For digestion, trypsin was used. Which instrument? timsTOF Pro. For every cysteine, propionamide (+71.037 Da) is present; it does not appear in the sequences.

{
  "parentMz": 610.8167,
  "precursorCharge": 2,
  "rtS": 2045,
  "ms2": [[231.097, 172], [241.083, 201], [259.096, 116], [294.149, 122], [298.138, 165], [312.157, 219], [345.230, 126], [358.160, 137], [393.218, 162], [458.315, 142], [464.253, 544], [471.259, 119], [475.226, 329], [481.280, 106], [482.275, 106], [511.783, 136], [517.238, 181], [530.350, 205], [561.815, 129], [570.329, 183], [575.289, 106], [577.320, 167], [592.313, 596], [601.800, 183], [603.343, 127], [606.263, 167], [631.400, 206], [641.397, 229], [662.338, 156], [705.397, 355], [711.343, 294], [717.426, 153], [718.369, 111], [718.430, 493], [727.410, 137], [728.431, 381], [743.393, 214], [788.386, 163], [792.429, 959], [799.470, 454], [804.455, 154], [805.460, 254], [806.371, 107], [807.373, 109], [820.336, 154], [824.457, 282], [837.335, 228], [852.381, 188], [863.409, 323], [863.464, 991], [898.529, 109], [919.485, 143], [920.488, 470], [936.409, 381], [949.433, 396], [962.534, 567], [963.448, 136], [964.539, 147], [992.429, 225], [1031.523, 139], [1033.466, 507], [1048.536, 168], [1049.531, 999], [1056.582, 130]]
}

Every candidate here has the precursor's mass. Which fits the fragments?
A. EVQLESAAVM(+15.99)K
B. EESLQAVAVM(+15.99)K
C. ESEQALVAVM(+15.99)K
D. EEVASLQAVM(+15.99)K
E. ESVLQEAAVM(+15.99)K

D, sequence EEVASLQAVM(+15.99)K.

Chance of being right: 99%
What each peak is:
- 863.46: y8
- 792.43: y7
- 592.31: y5
- 962.53: y9
- 464.25: y4
- 799.47: y8-CH4SO
- 728.43: y7-CH4SO
- 705.40: y6
- 641.40: y6-CH4SO
- 241.08: b2-H2O
- 231.10: a2
- 393.22: y3
- 358.16: b3
- 294.15: y2
- 259.10: b2
- 575.29: y5-NH3